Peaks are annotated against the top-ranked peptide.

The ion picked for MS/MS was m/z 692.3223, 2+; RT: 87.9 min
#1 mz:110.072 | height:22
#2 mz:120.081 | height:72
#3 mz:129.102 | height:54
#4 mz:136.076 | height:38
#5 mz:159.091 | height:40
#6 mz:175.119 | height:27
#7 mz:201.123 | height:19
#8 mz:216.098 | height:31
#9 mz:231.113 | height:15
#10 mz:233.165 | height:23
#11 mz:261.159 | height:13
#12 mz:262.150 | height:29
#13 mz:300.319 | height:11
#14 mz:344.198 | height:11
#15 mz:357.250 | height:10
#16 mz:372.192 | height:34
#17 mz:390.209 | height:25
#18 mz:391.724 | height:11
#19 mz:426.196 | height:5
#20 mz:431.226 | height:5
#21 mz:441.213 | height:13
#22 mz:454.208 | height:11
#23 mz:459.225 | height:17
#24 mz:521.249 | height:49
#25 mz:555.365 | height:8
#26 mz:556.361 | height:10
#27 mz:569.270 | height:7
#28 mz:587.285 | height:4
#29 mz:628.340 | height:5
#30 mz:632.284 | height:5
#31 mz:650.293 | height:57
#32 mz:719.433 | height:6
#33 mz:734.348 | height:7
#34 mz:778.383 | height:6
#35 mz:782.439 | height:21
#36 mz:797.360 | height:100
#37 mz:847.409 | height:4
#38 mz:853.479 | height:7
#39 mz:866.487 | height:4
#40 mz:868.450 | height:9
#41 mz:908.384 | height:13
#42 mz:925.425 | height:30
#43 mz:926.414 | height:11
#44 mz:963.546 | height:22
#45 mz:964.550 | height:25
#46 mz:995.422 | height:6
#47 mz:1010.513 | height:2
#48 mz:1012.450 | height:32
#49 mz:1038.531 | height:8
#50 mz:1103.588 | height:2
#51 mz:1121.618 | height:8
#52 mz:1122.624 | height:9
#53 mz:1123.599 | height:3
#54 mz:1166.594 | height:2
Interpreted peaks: y(1)+ = 175.119 | y(2)+ = 262.150 | y(3)+ = 390.209 | y(4)+ = 521.249 | y(5)+ = 650.293 | y(6)+ = 797.360 | y(7)+ = 925.425 | y(8)+ = 1012.450 | b(3)+ = 372.192 | b(4)+ = 459.225 | b(5)+ = 587.285 | b(6)+ = 734.348 | y(5)-H2O+ = 632.284 | y(7)-NH3+ = 908.384 | y(7)-H2O++ = 454.208 | y(8)-NH3+ = 995.422 | b(4)-H2O+ = 441.213 | b(5)-H2O+ = 569.270 | a(2)+ = 231.113 | a(3)+ = 344.198 | a(4)+ = 431.226 | int. LS = 201.123 | int. SQ = 216.098 | int. FL-CO = 233.165 | int. FL = 261.159 | immonium F = 120.081
Peptide: (-17.03)-QFLSQFEMQSR [firm]
Modifications: cyclisation to pyroglutamate on the N-terminus; Elemental formula: C61H90N16O19S; Monoisotopic mass: 1382.6289 Da; Error: +0.8 ppm; Share of listed intensity explained: 64%; Cleavages seen: 8 of 10; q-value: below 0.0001; Source protein: Cleavage and polyadenylation specificity factor subunit 6 (Cpsf6, Q6NVF9); Organism: Mus musculus; Observed mass: 1382.630 Da

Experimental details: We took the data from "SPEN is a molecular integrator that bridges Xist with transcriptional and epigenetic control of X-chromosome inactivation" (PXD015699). Sample source (organism): Mus musculus. Conditions of this sample: material: nuclear extract; extract: GFP-trap immunoprecipitate. The peptides come from proteins digested with trypsin. MS/MS on Q Exactive HF-X, fragmentation by HCD.